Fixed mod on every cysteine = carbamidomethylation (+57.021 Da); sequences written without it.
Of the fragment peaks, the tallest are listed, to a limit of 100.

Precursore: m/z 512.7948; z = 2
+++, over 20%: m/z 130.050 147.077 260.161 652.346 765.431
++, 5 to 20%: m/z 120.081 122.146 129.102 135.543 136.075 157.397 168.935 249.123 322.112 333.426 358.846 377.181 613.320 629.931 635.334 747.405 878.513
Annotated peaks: 120.081 imm F | 130.050 y1-NH3 | 147.077 y1 | 249.123 int. FT | 260.161 y2 | 377.181 int. FTQ | 652.346 b5 | 765.431 b6 | 878.513 b7
Candidates, best first:
  KFFTQILQ [90%]
Monoisotopic mass: 1023.5753 Da | Matched intensity: 73% | Cleavages seen: 3 of 7

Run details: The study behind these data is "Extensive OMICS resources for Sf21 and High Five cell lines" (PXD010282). Species listed for the study: Spodoptera frugiperda and Trichoplusia ni. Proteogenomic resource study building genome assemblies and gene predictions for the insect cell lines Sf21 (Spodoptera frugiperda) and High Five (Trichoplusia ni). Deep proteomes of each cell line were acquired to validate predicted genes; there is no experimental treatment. The sample: strain: High Five; material: cells; extract: tryptic peptides, high pH reversed-phase prefractionated; method: MaxQuant Andromeda peak list, HCD FTMS. Digested with trypsin. The software merged each recognised isotope cluster into one peak at charge 1.